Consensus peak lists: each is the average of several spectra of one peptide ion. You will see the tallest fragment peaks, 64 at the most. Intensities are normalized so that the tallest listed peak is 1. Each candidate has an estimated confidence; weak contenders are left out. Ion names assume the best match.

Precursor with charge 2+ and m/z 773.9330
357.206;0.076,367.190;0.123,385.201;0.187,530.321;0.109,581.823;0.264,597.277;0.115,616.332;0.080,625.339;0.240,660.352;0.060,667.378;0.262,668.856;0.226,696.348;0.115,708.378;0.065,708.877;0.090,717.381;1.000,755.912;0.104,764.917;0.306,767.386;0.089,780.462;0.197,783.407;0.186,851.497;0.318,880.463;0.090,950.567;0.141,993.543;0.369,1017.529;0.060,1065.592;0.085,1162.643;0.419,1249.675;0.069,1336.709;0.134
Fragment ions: y(4) = 530.321; y(5) +H = 667.378; y(6) +L = 780.462; y(7) +A = 851.497; y(8) +V = 950.567; y(9) +D = 1065.592; y(10) +P = 1162.643; y(10)++ = 581.823; y(11) +S = 1249.675; y(11)++ = 625.339; y(12) +S = 1336.709; y(12)++ = 668.856; y(13)++ +P = 717.381; b(4) = 385.201; b(6) +PD = 597.277; b(7) +V = 696.348; b(8) +A = 767.386; b(9) +L = 880.463; b(10) +H = 1017.529; y(11)-H2O++ = 616.332; y(13)-H2O++ = 708.378; y(13)-NH3++ = 708.877; b(4)-H2O = 367.190; a(4) = 357.206; prec-H2O++ = 764.917
Suggested sequence: LPSSPDVALHLIER (prob. 0.99)
PTMs: none | Theoretical neutral mass: 1545.8515 Da | Cleavages seen: 10 of 13

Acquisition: The material is from Zea mays. Fragmentation mode: CID.